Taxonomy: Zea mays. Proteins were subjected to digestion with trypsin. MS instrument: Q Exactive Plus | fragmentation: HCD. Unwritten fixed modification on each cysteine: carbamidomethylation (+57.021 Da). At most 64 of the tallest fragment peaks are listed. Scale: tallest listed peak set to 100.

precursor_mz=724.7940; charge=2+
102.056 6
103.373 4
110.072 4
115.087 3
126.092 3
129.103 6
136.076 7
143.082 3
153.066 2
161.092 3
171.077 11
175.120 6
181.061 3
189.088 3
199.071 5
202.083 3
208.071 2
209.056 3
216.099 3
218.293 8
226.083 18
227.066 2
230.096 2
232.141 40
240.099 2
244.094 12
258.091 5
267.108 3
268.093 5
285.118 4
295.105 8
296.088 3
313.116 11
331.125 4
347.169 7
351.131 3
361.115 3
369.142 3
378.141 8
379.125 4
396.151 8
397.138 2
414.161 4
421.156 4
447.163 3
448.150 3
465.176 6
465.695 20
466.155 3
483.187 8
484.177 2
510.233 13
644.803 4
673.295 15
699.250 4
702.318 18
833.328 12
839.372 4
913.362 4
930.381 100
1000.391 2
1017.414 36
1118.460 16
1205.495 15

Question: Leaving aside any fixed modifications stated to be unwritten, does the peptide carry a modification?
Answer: Modifications to report: none.

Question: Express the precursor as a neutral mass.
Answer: Subtract 1.00728 from the m/z and multiply the result by 2: 1447.573 Da.

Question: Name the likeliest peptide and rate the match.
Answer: ENSTSPCYYDGR - confident

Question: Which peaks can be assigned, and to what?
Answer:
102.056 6 a1
103.373 4 unassigned
110.072 4 unassigned
115.087 3 unassigned
126.092 3 unassigned
129.103 6 unassigned
136.076 7 imm Y
143.082 3 unassigned
153.066 2 unassigned
161.092 3 int. ST-CO
171.077 11 int. ST-H2O
175.120 6 y1
181.061 3 unassigned
189.088 3 int. ST
199.071 5 unassigned
202.083 3 int. NS
208.071 2 unassigned
209.056 3 unassigned
216.099 3 a2
218.293 8 unassigned
226.083 18 b2-H2O
227.066 2 b2-NH3
230.096 2 int. PC-CO
232.141 40 y2
240.099 2 unassigned
244.094 12 b2
258.091 5 int. PC
267.108 3 unassigned
268.093 5 unassigned
285.118 4 unassigned
295.105 8 unassigned
296.088 3 unassigned
313.116 11 b3-H2O
331.125 4 b3
347.169 7 y3
351.131 3 unassigned
361.115 3 unassigned
369.142 3 unassigned
378.141 8 unassigned
379.125 4 unassigned
396.151 8 unassigned
397.138 2 unassigned
414.161 4 b4-H2O
421.156 4 int. PCY
447.163 3 unassigned
448.150 3 unassigned
465.176 6 unassigned
465.695 20 y7²⁺
466.155 3 unassigned
483.187 8 unassigned
484.177 2 unassigned
510.233 13 y4
644.803 4 unassigned
673.295 15 y5
699.250 4 int. PCYYD
702.318 18 unassigned
833.328 12 y6
839.372 4 unassigned
913.362 4 y7-NH3
930.381 100 y7
1000.391 2 y8-NH3
1017.414 36 y8
1118.460 16 y9
1205.495 15 y10

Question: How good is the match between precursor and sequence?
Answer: With a calculated m/z of 724.7910, the error comes to +4.2 ppm.